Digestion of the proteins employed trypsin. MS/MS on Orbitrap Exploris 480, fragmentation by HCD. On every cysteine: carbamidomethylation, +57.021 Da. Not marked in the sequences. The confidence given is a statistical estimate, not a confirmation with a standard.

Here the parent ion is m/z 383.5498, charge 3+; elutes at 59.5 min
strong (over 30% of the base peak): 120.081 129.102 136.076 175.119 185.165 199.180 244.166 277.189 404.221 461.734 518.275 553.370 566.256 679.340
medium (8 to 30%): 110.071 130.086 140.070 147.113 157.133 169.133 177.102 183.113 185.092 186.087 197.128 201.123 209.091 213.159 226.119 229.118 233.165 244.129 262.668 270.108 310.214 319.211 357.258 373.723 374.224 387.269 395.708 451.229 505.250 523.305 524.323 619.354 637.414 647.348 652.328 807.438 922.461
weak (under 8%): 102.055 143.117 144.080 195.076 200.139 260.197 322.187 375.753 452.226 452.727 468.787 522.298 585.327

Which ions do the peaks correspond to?
175.12 is y1 +R, 451.23 is y3 +FE, 226.12 is y3++, 566.26 is y4 +D, 679.34 is y5 +I, 807.44 is y6 +K, 404.22 is y6++, 922.46 is y7 +D, 461.73 is y7++, 518.28 is y8++ +L, 395.71 is y6-NH3++, 452.73 is y7-H2O++, 199.18 is a2, 102.06 is imm. E, 120.08 is imm. F

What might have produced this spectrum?
1. LLDKIDFER, probability 99%

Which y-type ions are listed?
y1, y3, y4, y5, y6, y7 and y8.